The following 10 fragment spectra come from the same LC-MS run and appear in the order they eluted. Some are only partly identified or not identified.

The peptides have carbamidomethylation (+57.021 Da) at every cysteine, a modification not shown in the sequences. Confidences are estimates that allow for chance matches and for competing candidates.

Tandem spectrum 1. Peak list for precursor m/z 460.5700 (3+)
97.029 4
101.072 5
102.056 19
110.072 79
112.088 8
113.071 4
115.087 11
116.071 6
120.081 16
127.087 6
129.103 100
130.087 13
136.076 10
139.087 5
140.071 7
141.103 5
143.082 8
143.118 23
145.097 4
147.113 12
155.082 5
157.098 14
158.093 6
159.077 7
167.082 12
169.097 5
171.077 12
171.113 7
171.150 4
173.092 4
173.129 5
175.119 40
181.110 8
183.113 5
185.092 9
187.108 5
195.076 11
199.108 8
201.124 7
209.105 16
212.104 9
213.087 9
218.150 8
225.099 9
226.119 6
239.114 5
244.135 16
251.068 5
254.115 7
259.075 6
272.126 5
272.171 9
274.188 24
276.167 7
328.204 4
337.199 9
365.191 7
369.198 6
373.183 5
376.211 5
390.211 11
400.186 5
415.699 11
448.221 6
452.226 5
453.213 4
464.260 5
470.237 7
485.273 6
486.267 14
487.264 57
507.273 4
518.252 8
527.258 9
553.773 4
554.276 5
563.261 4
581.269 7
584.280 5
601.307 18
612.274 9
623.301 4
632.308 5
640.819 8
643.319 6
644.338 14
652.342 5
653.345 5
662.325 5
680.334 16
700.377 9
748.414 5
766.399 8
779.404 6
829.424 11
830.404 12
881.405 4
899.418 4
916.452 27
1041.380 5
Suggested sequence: VGVAHSEVNPNTR [high]
Fragment matches: a2 129.103 | imm H 110.072 | y4 487.264 | y1 175.119 | y8 916.452 | internal VA-28 143.118 | imm E 102.056 | y5 601.307 | internal AH 209.105 | b7 680.334 | y4^2+ 244.135 | b2 157.098 | y3 390.211 | y7 829.424 | y9^2+ 527.258 | internal HS 225.099 | y6 700.377 | internal NP 212.104 | internal AH-28 181.110 | y9-18^2+ 518.252 | imm R-17 112.088 | y12^2+ 640.819 | internal GVAH 365.191 | internal VA 171.113 | y2 276.167 | y4-17 470.237 | b8 779.404 | y1-17 158.093 | b7-18 662.325 | y5-17 584.280 | b5 464.260 | y10-18^2+ 13C 554.276 | y3-17 373.183 | b2-18 139.087 | a7 652.342 | y12-17^2+ 632.308 | internal HSEV 453.213 | y8-17 899.418 | y10-18^2+ 553.773

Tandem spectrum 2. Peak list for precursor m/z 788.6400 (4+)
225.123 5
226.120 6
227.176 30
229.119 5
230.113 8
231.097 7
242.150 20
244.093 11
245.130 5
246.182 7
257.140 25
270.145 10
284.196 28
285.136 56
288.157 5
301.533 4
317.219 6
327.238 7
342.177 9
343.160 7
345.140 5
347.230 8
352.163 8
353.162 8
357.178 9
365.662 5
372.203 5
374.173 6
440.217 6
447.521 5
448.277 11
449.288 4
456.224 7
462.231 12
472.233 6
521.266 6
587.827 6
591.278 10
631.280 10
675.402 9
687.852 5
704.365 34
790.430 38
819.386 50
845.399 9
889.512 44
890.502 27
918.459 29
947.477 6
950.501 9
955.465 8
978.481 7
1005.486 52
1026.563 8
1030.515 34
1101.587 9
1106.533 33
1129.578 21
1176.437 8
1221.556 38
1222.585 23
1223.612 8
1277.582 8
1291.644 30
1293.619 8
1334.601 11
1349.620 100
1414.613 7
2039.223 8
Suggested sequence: (+43.01)-KTGTAEMSSILEERILGADTSVDLEETGR [high]
Fragment matches: y13 1349.620 | y9 1005.486 | y7 819.386 | y11 1221.556 | y6 704.365 | y10 1106.533 | b12 1291.644 | y8 918.459 | internal ILG 284.196 | internal LGA 242.150 | y4 462.231 | internal GAD 244.093 | internal SSI-18 270.145 | y5 591.278 | internal LGAD 357.178 | internal GTA 230.113 | internal GADT 345.140 | internal SSI 288.157

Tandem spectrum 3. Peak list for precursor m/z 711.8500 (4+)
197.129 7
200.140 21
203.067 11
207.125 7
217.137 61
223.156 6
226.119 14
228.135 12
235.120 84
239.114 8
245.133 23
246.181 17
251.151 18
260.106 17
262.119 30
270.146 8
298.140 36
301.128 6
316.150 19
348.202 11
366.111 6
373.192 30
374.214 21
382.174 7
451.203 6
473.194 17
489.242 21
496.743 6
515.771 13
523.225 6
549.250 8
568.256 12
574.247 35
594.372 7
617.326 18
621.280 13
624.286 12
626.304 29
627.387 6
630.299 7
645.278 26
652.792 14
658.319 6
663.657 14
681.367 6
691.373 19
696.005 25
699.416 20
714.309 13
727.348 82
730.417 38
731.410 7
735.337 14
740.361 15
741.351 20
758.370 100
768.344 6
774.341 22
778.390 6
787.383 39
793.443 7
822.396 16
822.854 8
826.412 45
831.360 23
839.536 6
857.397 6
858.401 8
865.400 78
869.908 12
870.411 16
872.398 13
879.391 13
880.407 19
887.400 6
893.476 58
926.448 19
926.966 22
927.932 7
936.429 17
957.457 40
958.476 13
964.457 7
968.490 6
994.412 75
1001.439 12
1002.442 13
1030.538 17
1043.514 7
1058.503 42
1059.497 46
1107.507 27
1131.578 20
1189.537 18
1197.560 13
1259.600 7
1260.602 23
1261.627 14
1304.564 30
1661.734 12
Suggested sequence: GLQIGDKIMQVNGWDMTMVTHDQAR [high]
Fragment matches: y6 727.348 | b19^2+ 1059.497 | y7 826.412 | y9 1058.503 | y8 957.457 | internal IMQ 373.192 | y11 1304.564 | y5 626.304 | y14^2+ 831.360 | y13^2+ 774.341 | y4 489.242 | y3 374.214 | y10 1189.537 | y11^2+ 652.792 | y15-17^2+ 872.398 | y17-18^2+ 1001.439 | y14 1661.734 | y14-17^2+ 822.854

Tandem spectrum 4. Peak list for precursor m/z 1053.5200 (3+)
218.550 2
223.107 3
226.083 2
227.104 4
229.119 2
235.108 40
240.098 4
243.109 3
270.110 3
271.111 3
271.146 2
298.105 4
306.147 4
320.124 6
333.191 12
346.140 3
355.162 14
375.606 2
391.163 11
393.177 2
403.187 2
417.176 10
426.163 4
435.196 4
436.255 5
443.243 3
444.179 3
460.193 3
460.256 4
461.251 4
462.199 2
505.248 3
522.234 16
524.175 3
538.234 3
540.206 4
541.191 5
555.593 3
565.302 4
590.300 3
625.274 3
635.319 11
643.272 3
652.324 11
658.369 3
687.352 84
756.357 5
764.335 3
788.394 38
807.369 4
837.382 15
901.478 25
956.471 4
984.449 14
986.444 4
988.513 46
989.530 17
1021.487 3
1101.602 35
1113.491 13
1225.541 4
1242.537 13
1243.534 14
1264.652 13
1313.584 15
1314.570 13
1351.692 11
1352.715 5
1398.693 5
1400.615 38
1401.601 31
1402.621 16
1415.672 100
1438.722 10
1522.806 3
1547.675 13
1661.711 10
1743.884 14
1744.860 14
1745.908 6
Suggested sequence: VETTTPSKQSNNKYAASSYLSLTPEQWK [high]
Fragment matches: y5 687.352 | y8 988.513 | y6 788.394 | y9 1101.602 | y7 901.478 | y15 1743.884 | internal PEQ 355.162 | y10 1264.652 | y2 333.191 | y11 1351.692 | y12 1438.722 | b13-17 1398.693 | internal YAA 306.147 | y3 461.251 | y3-18 443.243 | y4 590.300 | internal YAAS 393.177 | b2 229.119

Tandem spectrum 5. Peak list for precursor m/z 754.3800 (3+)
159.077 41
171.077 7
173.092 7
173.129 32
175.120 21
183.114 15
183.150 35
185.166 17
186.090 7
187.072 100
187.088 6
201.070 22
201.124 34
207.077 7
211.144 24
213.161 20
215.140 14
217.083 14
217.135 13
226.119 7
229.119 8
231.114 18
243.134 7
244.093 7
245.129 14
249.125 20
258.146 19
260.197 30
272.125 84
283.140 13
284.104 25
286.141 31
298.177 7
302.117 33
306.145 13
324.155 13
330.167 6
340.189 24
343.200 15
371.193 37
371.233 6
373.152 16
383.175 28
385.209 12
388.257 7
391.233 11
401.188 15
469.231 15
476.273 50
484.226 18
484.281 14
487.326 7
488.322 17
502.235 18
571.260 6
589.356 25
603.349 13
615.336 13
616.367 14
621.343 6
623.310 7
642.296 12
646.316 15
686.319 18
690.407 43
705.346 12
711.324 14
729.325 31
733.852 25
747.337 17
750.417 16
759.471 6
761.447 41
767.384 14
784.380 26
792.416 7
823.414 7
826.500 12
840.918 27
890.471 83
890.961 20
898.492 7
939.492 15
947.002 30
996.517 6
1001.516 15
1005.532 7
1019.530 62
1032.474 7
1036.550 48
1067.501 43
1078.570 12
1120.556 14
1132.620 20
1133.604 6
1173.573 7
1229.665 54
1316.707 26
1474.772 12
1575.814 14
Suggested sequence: EVPCTVTSASPLEEATLSELK [very high]
Fragment matches: y9 1019.530 | y11 1229.665 | y4 476.273 | y6 690.407 | y7 761.447 | a2 201.124 | y2 260.197 | y12 1316.707 | y5 589.356 | internal PLE 340.189 | y10 1132.620 | b6 686.319 | internal PLEE 469.231 | y9-18 1001.516 | y15 1575.814 | y11^2+ 615.336 | y14 1474.772 | b2 229.119 | a3 298.177 | b10 1032.474 | y3-18 371.233 | internal LSE 330.167

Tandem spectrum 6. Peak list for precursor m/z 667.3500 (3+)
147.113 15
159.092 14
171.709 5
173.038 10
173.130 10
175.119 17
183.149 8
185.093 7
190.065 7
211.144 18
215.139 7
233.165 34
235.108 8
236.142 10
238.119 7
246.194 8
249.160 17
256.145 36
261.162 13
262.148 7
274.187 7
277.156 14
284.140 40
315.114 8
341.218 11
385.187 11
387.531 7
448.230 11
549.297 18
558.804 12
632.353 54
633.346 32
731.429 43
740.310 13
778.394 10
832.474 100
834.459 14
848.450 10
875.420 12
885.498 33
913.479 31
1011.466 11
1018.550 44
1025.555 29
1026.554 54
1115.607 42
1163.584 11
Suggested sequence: NRAIRNCPWTVALWSR [very high]
Fragment matches: y7 832.474 | y5 632.353 | y8 1018.550 | y6 731.429 | y9 1115.607 | internal PW 284.140 | internal PW-28 256.145 | b15^2+ 913.479 | y9-18^2+ 549.297 | y1 175.119 | imm W 159.092 | y3 448.230 | internal PWT 385.187 | y2 262.148

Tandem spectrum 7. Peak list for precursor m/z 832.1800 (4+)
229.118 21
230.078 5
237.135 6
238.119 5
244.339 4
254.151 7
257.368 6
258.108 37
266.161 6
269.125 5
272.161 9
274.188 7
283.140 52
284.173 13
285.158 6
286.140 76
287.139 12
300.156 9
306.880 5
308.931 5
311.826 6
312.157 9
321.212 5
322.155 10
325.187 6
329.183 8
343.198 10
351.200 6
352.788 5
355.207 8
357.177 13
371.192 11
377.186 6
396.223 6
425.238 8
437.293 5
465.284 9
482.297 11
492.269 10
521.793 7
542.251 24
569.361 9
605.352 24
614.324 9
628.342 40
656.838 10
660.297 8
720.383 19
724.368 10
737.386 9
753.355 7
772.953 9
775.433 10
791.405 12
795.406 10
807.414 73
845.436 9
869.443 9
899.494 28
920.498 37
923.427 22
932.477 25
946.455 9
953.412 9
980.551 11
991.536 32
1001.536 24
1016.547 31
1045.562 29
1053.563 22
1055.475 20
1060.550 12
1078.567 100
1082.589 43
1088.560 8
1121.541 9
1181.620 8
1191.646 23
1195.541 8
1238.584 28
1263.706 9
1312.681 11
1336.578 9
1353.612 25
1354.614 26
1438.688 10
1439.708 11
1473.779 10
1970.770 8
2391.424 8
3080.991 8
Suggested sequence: GKKVADALTNAVAHVDDM(+15.99)PNALSALSDLHAHK [high]
Fragment matches: y10 1078.567 | internal VAD 286.140 | y7 807.414 | internal PNA 283.140 | y8 920.498 | internal ADA 258.108 | y9 991.536 | y5 605.352 | y11 1191.646 | y6 720.383 | y2 284.173 | internal VADA 357.177 | b31^3+ 1060.550 | internal ADAL 371.192 | b10-18 980.551 | internal ALSA 343.198 | y14 1473.779 | y4 492.269 | b26^3+ 869.443 | internal DAL 300.156 | y14^2+ 737.386 | internal ALS 272.161 | internal LTN 329.183 | y3 355.207 | internal ALS-18 254.151 | internal PNAL 396.223 | y2-18 266.161 | internal NAV 285.158

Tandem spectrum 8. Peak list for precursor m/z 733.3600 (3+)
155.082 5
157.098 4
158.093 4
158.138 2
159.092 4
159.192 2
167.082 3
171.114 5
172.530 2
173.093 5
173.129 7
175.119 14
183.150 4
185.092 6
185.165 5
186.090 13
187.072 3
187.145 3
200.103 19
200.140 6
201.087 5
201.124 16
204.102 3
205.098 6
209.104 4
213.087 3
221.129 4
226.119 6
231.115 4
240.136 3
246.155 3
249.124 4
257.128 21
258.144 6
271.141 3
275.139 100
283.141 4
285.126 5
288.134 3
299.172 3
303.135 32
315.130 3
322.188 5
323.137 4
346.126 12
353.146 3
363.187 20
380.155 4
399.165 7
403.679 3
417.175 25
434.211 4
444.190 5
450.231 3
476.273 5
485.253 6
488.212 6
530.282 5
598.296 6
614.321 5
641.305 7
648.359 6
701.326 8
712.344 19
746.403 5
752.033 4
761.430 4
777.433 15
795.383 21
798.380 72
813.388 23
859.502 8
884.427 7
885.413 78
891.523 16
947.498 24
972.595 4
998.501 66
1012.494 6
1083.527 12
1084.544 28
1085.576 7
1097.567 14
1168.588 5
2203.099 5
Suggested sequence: (+43.01)-PQGPFATCQAVLSPSEYFR [high]
Fragment matches: y7 885.413 | y6 798.380 | y8 998.501 | y9 1097.567 | y1 175.119 | y5 701.326 | b6 641.305 | y3 485.253 | y2 322.188 | internal QGP 283.141 | y1-17 158.093 | internal QAV 299.172

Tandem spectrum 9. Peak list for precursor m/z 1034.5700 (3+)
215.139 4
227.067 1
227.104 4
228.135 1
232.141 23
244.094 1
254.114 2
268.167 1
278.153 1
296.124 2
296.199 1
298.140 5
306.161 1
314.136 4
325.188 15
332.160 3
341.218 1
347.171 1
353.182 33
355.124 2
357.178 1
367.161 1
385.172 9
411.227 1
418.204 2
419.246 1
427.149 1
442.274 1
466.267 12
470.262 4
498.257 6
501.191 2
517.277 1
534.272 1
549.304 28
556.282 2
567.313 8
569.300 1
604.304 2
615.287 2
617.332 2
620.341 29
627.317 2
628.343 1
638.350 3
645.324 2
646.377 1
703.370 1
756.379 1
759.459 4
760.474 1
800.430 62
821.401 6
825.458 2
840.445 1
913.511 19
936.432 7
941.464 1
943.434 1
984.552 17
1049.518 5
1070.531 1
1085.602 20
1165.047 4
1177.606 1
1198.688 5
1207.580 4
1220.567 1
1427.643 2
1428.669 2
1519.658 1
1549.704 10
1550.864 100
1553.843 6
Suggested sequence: (+43.01)-NISIHKDEIGKVRVN(+0.98)GVLTALPVSVADGR [moderate] or (+43.01)-N(+0.98)ISIHKDEIGKVRVNGVLTALPVSVADGR [very low]
Positional isomers that this scan does not fully resolve.
Fragment matches, taking the likeliest candidate: y16-18 1550.864 | y8 800.430 | y2 232.141 | y11 1085.602 | y9 913.511 | y10 984.552 | y12 1198.688 | internal LT 215.139 | b2-17 254.114 | y6 604.304 | y4 418.204 | y7 703.370 | internal ADG 244.094 | y3 347.171 | y5 517.277 | internal PVSVAD 569.300

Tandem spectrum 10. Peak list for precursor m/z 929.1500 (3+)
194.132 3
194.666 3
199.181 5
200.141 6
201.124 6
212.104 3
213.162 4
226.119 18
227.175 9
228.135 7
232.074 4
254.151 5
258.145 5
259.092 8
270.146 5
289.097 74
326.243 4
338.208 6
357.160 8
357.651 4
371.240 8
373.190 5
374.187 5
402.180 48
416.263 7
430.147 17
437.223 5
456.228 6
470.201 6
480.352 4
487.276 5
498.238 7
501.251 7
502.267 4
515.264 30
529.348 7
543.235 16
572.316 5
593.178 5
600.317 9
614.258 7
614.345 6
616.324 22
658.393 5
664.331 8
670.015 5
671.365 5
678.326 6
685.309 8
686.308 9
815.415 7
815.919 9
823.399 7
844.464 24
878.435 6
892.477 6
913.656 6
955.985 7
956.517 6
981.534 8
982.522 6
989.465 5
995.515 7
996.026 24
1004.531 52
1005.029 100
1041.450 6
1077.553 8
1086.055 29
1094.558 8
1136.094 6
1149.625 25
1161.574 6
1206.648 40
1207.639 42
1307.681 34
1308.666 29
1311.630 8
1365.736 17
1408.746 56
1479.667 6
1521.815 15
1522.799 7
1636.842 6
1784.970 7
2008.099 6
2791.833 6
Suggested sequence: CQLLVYPGAFNLTTGPAHWELLQR selected as M+1 [moderate] or CQLLVYPGAFN(+0.98)LTTGPAHWELLQR [very low]
A deamidated peptide is hard to tell from a heavier isotope of the unmodified one.
Fragment matches, taking the likeliest candidate: y18^2+ 13C 1005.029 | b2 289.097 | y12 1408.746 | y18^2+ 1004.531 | b3 402.180 | y10 1206.648 | y11 1307.681 | b4 515.264 | y19^2+ 1086.055 | y9 1149.625 | y18-17^2+ 996.026 | y6 844.464 | internal PGA 226.119 | y13 1521.815 | internal PGAFNL 600.317 | internal LL 227.175 | y19-17^2+ 1077.553 | y7 981.534 | y4 529.348 | b4-17 498.238 | y17^2+ 955.985 | y3 416.263 | y18-18^2+ 995.515 | internal NL 228.135 | b5 614.345 | internal NL-28 200.141 | a3 374.187 | y5 658.393 | internal PGAF 373.190 | internal LL-28 199.181 | internal LV 213.162 | internal LLV 326.243

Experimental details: The sample material stems from Homo sapiens. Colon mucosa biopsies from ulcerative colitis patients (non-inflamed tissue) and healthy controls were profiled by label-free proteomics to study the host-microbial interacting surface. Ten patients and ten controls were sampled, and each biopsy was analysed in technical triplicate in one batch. Sample conditions: material: colon mucosa biopsy (sigmoid); clinical group: healthy control; method: nanoLC C18, Q Exactive Plus, positive DDA, label-free. Fragmentation type: HCD.